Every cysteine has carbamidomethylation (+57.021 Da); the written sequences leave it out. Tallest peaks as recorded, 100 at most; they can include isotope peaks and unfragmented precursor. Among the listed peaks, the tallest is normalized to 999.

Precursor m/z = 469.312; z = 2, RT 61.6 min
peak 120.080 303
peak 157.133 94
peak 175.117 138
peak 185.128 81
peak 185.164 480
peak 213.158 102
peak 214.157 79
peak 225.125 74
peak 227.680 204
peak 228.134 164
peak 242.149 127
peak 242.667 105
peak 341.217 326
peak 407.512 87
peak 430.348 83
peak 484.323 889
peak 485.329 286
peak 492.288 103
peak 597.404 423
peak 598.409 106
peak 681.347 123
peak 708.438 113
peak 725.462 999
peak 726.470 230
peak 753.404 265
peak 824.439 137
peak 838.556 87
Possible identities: {"VLQIPLVR": 0.99}
Molecular formula: C44H80N12O10; Bond coverage: 5 of 7; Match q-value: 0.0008; From protein: Hemicentin-2 (HMCN2, Q8NDA2); Location: 2814-2821; Organism: Homo sapiens; Residues whose order the peaks leave open: P5-V7
Fragment assignments: 175.117 y1, 484.323 y4, 242.667 y4^2, 597.404 y5, 725.462 y6, 838.556 y7, 213.158 b2, 341.217 b3, 708.438 y6-17, 185.164 a2, 242.149 LQ internal, 485.329 y4 isotope, 598.409 y5 isotope, 726.470 y6 isotope

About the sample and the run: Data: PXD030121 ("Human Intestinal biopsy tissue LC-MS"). The sample analysed here came from Homo sapiens. Sample details: material: colon biopsy tissue; clinical group: severe ulcerative colitis; treatment: none (no infliximab history). Digested with trypsin. Recorded with HCD fragmentation (instrument: Orbitrap Exploris 480).